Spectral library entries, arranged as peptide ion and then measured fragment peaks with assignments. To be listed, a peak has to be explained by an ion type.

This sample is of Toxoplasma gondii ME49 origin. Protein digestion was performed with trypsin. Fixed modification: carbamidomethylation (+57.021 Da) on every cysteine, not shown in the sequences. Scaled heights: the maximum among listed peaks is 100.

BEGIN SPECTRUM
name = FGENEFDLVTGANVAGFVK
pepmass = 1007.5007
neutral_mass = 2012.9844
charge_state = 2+
│ peak_mz │ Int. │ label │
│ 244.093 │ 11 │ internal-EN │
│ 334.144 │ 8 │ b_3 │
│ 393.249 │ 8 │ y_3 │
│ 448.183 │ 10 │ b_4 │
│ 450.270 │ 18 │ y_4 │
│ 560.199 │ 21 │ b_5-NH3 │
│ 577.225 │ 27 │ b_5 │
│ 734.418 │ 11 │ y_7 │
│ 822.299 │ 9 │ b_7-NH3 │
│ 839.328 │ 12 │ b_7 │
│ 862.479 │ 42 │ y_9 │
│ 963.521 │ 100 │ y_10 │
│ 998.996 │ 8 │ parent-NH3 2+ │
│ 1062.595 │ 43 │ y_11 │
│ 1063.593 │ 53 │ y_11 isotope │
│ 1175.676 │ 16 │ y_12 │
│ 1290.706 │ 25 │ y_13 │
│ 1437.775 │ 16 │ y_14 │
END SPECTRUM
Probability correct: 99%

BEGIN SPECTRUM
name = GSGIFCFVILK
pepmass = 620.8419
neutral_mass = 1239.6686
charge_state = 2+
│ peak_mz │ Int. │ label │
│ 145.061 │ 4 │ b_2 │
│ 147.113 │ 15 │ y_1 │
│ 184.072 │ 12 │ b_3-H2O │
│ 202.082 │ 7 │ b_3 │
│ 260.197 │ 15 │ y_2 │
│ 287.171 │ 29 │ a_4 │
│ 308.106 │ 5 │ internal-FC │
│ 315.166 │ 7 │ b_4 │
│ 373.281 │ 9 │ y_3 │
│ 407.174 │ 9 │ internal-CFV │
│ 434.241 │ 6 │ a_5 │
│ 455.174 │ 5 │ internal-FCF │
│ 462.237 │ 3 │ b_5 │
│ 463.761 │ 12 │ y_7 2+ │
│ 472.348 │ 5 │ y_4 │
│ 520.258 │ 5 │ internal-CFVI │
│ 554.243 │ 13 │ internal-FCFV │
│ 611.836 │ 14 │ parent-H2O 2+ │
│ 751.317 │ 4 │ b_7-H2O │
│ 779.449 │ 29 │ y_6 │
│ 926.517 │ 100 │ y_7 │
│ 1096.622 │ 11 │ y_9 │
END SPECTRUM
Probability correct: 99%